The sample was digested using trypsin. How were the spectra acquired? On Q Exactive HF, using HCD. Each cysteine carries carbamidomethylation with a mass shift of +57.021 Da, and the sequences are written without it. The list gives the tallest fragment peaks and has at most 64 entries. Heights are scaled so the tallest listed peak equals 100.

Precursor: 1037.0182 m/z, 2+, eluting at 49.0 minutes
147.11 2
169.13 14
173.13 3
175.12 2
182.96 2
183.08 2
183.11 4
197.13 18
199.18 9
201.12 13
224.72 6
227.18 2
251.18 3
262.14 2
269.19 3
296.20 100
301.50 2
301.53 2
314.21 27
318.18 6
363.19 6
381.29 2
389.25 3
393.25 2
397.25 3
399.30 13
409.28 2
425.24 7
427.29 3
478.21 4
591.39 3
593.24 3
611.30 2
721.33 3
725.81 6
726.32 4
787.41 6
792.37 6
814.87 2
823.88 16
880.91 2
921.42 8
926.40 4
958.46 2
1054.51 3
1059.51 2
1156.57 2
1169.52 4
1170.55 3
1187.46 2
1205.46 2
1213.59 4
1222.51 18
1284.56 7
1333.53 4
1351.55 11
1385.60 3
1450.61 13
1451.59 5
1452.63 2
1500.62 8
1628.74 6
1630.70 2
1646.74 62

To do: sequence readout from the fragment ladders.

The precursor has m/z 1037.0182 and charge 2+, which gives a neutral mass of 2072.022 Da.

y-ion ladder, read starting at the C-terminus, from H2O plus a proton (19.018):
y1 147.11: +128.09 = K
y2 262.14: +115.03 = D
y3 363.19: +101.05 = T
y4 478.21: +115.02 = D
y5 593.24: +115.03 = D
y6 721.33: +128.09 = K
y7 792.37: +71.04 = A
y8 921.42: +129.05 = E
y? 1222.51: +301.09 = possibly D + W (order not shown)
y? 1351.55: +129.04 = E
y? 1450.61: +99.06 = V
y? 1646.74: +196.13 = possibly P + V (order not shown)
What remains between the final y ion and the whole peptide (MH+)? 426.29 = an unresolved gap

b ladder, read from the N-terminal end, beginning with a proton (1.007):
b2 201.12: +200.11 = possibly L/I + S, or T + V (order not shown)
b3 314.21: +113.09 = L/I
b4 427.29: +113.08 = L/I

What the steps support is [200.11 Da]LL[196.13 Da]VE[301.09 Da]EAKDDTDK; they leave the rest open. L is written for L/I.

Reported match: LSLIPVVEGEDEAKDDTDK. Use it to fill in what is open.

The gap of 200.11 is LS, calculated 200.116.
The gap of 196.13 is PV, calculated 196.121.
The gap of 301.09 is GED, calculated 301.091.
Peptide mass: 2072.016 Da (calculated).

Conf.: very high
Matched peaks: 147.11 (y1), 169.13 (internal PV-CO), 173.13 (a2), 183.11 (b2-H2O), 197.13 (internal PV), 201.12 (b2), 262.14 (y2), 296.20 (b3-H2O), 314.21 (b3), 363.19 (y3), 399.30 (a4), 409.28 (b4-H2O), 425.24 (internal PVVE), 427.29 (b4), 478.21 (y4), 593.24 (y5), 611.30 (internal PVVEGE), 721.33 (y6), 725.81 (y13++), 792.37 (y7), 814.87 (y15-H2O++), 823.88 (y15++), 921.42 (y8), 1205.46 (y11-NH3), 1222.51 (y11), 1333.53 (y12-H2O), 1351.55 (y12), 1450.61 (y13), 1628.74 (y15-H2O), 1646.74 (y15)